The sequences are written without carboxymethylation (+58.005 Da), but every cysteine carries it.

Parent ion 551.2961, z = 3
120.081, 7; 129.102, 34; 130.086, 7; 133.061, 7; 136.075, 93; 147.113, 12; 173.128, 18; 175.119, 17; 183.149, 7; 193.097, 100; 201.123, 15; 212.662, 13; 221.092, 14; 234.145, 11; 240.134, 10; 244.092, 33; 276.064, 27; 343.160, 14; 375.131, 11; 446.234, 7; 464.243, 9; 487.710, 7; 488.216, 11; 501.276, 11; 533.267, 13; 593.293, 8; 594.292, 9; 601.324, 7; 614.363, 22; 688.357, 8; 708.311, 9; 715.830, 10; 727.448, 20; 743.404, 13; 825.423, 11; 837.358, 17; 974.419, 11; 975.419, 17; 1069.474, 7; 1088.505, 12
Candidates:
1. GSLTQGALVHSGNPVSK (probable, 90%)
Modified residues: none | Chemical formula: C70H118N22O24 | Matched intensity: 15% | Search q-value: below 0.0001 | From protein: LIM and calponin homology domains 1 (LIMCH1, F7HP10)
Assignments: 147.113 = y1+, 234.145 = y2+, 601.324 = y6+, 688.357 = y7+, 825.423 = y8+, 129.102 = y1-H2O+, 130.086 = y1-NH3+, 240.134 = b3-H2O+

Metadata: Species in the dataset: Callithrix jacchus and Mus musculus. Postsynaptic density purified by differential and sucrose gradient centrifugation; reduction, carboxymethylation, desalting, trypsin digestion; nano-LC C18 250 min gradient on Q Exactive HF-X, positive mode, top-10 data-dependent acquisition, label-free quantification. The sample: health: normal; time: adult; extract: postsynaptic density fraction. For digestion, trypsin was used. Instrument and fragmentation method: Q Exactive HF-X, HCD.